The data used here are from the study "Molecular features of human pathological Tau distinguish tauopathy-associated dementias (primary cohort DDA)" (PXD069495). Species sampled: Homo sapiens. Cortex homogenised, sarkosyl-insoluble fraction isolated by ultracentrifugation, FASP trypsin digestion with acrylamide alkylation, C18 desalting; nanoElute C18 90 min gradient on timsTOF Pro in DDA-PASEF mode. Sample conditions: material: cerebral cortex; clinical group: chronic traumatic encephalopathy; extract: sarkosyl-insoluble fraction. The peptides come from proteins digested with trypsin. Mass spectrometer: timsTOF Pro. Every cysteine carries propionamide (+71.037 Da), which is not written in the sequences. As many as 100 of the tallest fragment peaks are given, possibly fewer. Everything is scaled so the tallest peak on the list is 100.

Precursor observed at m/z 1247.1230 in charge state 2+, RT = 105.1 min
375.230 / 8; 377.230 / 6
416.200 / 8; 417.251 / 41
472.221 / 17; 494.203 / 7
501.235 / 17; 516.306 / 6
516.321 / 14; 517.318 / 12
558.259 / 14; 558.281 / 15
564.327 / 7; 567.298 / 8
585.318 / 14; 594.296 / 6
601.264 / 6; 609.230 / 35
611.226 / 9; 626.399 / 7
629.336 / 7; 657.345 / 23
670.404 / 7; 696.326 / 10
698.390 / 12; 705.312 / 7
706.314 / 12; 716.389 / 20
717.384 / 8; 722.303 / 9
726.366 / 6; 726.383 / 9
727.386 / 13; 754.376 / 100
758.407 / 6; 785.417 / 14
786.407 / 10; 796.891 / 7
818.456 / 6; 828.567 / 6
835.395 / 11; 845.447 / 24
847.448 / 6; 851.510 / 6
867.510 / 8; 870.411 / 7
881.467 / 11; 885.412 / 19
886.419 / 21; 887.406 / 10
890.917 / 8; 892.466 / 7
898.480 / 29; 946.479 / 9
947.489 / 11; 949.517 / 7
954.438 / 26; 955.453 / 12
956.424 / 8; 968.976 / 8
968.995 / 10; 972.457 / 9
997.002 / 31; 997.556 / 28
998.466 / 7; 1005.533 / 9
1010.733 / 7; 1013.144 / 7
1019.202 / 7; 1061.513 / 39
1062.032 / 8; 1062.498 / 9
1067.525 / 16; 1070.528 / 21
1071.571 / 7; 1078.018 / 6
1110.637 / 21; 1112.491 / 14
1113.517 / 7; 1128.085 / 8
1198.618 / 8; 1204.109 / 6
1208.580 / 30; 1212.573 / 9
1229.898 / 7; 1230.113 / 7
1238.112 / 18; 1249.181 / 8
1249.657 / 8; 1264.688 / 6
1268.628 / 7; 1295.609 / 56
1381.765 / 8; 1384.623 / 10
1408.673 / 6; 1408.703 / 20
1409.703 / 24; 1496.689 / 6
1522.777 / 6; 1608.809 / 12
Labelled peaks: y3 +LER (417.251) | y4 +V (516.321) | y6 +AE (716.389) | y7 +E (845.447) | y8 +T (946.479) | y9 +D (1061.513) | y10 +F (1208.580) | y11 +S (1295.609) | y12 +L (1408.703) | y14 +SI (1608.809) | y18++ (997.002) | y19++ +F (1070.528) | b4 (501.235) | b5 +G (558.259) | b7 +PV (754.376) | b8 +M (885.412) | b9 +S (972.457) | b11 +IL (1198.618) | y6-H2O (698.390) | y12-NH3++ (696.326) | y19-NH3++ (1062.032) | b9-H2O (954.438) | b10-H2O (1067.525) | a7 (726.383) | prec-H2O++ (1238.112) | b8 M+1 (886.419) | y12 M+1 (1409.703)
Best match: [-18.0106]-EEIFGPVMSILSFDTEAEVLER, 0.75